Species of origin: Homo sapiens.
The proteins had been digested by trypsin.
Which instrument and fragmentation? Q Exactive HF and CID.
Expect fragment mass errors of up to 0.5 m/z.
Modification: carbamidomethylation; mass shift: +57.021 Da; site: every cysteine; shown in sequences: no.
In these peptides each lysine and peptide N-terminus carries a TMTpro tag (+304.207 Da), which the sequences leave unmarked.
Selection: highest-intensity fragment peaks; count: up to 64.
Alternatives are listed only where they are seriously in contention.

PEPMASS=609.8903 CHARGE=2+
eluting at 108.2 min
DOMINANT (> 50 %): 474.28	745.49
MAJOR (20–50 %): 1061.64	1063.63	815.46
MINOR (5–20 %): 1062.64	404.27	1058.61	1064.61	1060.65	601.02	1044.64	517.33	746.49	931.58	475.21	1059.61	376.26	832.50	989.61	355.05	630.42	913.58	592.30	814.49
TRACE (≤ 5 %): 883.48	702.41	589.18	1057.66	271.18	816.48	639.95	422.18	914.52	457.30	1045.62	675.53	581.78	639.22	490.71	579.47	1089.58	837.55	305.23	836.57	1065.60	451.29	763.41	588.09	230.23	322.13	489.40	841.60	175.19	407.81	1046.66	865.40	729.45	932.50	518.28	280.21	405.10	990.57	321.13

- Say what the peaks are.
  474.28 [y4], 745.49 [b4], 815.46 [y7], 404.27 [b1], 601.02 [p-H2O++], 1044.64 [b7], 517.33 [b2], 746.49 [b4 13C], 931.58 [b6], 475.21 [y4 13C], 376.26 [a1], 832.50 [b5], 630.42 [b3], 913.58 [b6-H2O], 814.49 [b5-H2O], 702.41 [y6], 271.18 [y2-NH3], 816.48 [y7 13C], 914.52 [b6-H2O 13C], 457.30 [y4-NH3], 1045.62 [b7 13C], 489.40 [a2], 175.19 [y1], 932.50 [b6 13C], 518.28 [b2 13C], 405.10 [b1 13C]

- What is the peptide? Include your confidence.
  VLIDSVLR (prob. 99%)

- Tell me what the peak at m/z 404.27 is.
  The peak at m/z 404.27 belongs to b1, i.e. the first residue (V), charge 1+.